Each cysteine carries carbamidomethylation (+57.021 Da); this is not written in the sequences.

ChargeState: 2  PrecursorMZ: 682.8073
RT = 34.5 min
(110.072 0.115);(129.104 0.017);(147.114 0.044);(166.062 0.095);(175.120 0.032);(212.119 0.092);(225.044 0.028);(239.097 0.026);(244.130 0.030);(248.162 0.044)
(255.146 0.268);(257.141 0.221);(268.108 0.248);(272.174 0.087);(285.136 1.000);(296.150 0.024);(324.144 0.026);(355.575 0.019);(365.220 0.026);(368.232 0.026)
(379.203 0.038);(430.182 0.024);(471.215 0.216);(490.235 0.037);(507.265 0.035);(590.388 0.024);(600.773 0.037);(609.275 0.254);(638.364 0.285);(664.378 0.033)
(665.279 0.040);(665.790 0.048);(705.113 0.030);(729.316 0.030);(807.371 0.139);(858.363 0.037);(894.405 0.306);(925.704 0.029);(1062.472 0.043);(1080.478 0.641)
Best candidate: FHWSGNEQMTK
Estimated probability: 99%
Modified residues: none
Calculated monoisotopic mass: 1363.5979 Da
Error: +1.6 ppm
Bonds covered: 9 of 10
Species: Homo sapiens
Observed mass: 1363.600 Da
Order not fixed by the main ion series: G5-N6
Explained peaks:
y1	147.11
y2	248.16
y3	379.20
y4	507.27
y7	807.37
y8	894.41
y9	1080.48
y10²⁺	609.28
b2	285.14
b3	471.22
b6	729.32
b7	858.36
y1-H2O	129.10
y4-NH3	490.24
y9-H2O	1062.47
a2	257.14
imm. H	110.07

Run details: The sample under study is from Homo sapiens. Fragmentation was done with HCD.